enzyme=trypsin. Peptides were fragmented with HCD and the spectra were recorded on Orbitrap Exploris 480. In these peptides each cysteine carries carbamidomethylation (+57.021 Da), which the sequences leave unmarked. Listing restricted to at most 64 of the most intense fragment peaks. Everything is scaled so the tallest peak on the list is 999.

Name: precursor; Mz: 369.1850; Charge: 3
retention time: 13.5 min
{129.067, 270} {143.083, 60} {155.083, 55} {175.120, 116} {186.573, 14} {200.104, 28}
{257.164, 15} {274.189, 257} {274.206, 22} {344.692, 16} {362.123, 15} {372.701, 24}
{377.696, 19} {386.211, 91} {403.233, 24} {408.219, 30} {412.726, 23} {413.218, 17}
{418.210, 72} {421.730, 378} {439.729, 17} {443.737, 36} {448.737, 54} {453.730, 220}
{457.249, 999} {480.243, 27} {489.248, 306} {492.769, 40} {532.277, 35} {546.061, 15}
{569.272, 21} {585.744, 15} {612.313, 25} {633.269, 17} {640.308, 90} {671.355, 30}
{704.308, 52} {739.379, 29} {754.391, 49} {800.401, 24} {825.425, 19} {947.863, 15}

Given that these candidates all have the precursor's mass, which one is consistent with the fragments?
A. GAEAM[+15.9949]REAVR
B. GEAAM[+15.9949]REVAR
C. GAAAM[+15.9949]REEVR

The answer is C, GAAAM[+15.9949]REEVR. Matched b and y ions stand at 4 for A, 1 for B and 10 for C.

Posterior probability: 99%
Peak identities: 175.120: y1, 274.189: y2, 403.233: y3, 532.277: y4, 344.692: y5^2, 418.210: y6^2, 453.730: y7^2, 489.248: y8^2, 129.067: b2, 200.104: b3, 257.164: y2-17, 671.355: y5-17, 386.211: y6-64^2, 421.730: y7-64^2, 457.249: y8-64^2, 480.243: y8-18^2